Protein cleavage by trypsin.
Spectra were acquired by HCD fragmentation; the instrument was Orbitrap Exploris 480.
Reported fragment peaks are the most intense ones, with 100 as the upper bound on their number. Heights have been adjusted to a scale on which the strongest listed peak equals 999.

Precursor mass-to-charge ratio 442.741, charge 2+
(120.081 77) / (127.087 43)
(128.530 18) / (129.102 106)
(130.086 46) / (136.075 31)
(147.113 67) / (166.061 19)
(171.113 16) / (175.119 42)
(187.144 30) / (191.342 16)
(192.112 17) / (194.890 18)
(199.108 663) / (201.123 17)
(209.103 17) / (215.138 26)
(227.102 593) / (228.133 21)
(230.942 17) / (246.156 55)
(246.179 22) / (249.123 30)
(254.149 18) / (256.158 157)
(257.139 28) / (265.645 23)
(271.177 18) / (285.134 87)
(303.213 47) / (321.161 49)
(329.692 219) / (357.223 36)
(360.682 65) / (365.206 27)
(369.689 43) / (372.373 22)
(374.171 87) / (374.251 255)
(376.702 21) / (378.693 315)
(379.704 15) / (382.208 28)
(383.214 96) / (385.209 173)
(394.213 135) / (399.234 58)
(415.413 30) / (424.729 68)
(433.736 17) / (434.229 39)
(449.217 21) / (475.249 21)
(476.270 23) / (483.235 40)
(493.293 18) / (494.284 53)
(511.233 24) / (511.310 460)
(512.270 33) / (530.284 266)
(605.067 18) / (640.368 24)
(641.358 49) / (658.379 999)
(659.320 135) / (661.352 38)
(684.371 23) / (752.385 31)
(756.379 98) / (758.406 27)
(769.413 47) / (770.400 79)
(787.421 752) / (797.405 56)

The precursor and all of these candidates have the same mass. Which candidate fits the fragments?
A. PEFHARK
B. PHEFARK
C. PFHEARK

A; PEFHARK.

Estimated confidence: high
Marked peaks:
120.081: immonium F
129.102: y1-H2O
130.086: y1-NH3
147.113: y1
199.108: a2
209.103: HA internal
227.102: b2
256.158: y4^2+
257.139: FH-CO internal
285.134: FH internal
303.213: y2
329.692: y5^2+
357.223: y3-NH3
360.682: b6-H2O^2+
365.206: HAR internal
369.689: b6^2+
374.171: b3
374.251: y3
385.209: y6-H2O^2+
394.213: y6^2+
433.736: precursor-H2O^2+
434.229: precursor-NH3^2+
483.235: a4
494.284: y4-NH3
511.233: b4
511.310: y4
512.270: FHAR internal
658.379: y5
769.413: y6-H2O
770.400: y6-NH3
787.421: y6